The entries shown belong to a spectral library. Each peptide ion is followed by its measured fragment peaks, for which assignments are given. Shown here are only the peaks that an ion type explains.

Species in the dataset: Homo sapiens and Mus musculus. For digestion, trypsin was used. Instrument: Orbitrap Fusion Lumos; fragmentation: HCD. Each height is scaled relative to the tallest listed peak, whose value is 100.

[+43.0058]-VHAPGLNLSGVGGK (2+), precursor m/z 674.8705
<peaks>
147.113 [4] <y1>
181.108 [2] <int. HA-28>
204.134 [2] <y2>
209.103 [10] <int. HA>
261.156 [5] <y3>
280.141 [43] <b2>
323.183 [3] <a3>
351.178 [29] <b3>
417.246 [3] <y5>
495.294 [2] <int. PGLNL>
499.786 [2] <y11(2+)>
504.278 [5] <y6>
535.304 [2] <y12(2+)>
603.834 [13] <y13(2+)>
617.363 [2] <y7>
666.359 [2] <parent-17(2+)>
731.405 [4] <y8>
901.510 [4] <y10>
980.550 [3] <y11-18>
981.538 [2] <y11-17>
989.516 [2] <b10>
998.563 [100] <y11>
1051.587 [2] <y12-18>
1069.600 [26] <y12>
1088.585 [2] <b11>
</peaks>
P(correct): 0.85